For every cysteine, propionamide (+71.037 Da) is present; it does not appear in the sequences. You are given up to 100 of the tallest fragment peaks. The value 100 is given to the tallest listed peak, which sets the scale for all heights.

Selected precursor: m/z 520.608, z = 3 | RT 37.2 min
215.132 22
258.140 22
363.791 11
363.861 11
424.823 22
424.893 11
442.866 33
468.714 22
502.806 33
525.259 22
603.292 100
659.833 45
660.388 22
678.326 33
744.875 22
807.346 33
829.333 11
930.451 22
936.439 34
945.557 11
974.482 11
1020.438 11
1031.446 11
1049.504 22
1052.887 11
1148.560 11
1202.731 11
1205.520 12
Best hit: AGLLGVLEEMRDEK (almost certain, 99%)
Modifications: none
Molecular formula: C66H114N18O23S
Theoretical neutral mass: 1558.8025 Da
Backbone bonds with an ion: 7 of 13
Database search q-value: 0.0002
Precursor neutral mass: 1558.802 Da
Residues the ladder does not order: G2-L3, M10-K14
Explained peaks: 603.292 [y10^2], 659.833 [y11^2], 678.326 [y5], 468.714 [y7^2], 525.259 [y8^2], 744.875 [y13^2], 1049.504 [y8], 1148.560 [y9]

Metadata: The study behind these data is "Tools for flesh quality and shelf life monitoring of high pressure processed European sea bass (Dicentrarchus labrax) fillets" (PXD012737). The sample comes from Dicentrarchus labrax. Sample details: run type: pooled QC. Digestion enzyme: trypsin. The mass spectrometer used for acquisition was TripleTOF 5600.